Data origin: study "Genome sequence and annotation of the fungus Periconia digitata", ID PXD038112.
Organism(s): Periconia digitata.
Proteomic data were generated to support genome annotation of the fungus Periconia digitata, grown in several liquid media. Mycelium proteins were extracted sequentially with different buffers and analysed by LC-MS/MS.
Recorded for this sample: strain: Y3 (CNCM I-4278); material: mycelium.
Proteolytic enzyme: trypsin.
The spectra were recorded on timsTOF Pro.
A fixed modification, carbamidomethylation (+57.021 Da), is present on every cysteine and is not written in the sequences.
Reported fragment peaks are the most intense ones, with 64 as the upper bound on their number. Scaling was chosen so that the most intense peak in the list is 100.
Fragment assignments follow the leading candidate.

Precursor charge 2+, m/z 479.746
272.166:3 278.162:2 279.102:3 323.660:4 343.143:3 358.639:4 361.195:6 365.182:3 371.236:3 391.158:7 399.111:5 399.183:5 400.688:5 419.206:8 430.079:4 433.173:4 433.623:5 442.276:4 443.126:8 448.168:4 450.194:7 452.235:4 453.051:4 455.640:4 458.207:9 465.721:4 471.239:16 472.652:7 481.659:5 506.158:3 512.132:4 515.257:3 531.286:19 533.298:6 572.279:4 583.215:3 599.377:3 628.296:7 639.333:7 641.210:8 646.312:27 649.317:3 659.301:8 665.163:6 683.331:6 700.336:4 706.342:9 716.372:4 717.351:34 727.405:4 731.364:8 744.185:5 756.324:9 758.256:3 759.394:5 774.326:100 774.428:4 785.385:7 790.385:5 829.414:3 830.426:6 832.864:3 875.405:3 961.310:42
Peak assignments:
| m/z | ion |
|---|---|
| 717.351 | y7 |
| 646.312 | y6 |
| 531.286 | y5 |
| 471.239 | prec-NH3(2+) |
| 628.296 | y6-H2O |
| 830.426 | y8 |
| 323.660 | y6(2+) |
Proposed sequence: QLADLDAGR
Confidence: high
Elemental formula: C39H67N13O15 | Backbone bonds with an ion: 4 of 8 | From protein: Alternative oxidase (PDIGIT_LOCUS8113, A0A9W4UIR3) | Residues: 264-272 | Neutral mass: 957.477 Da | Residues the ladder does not order: L5-R9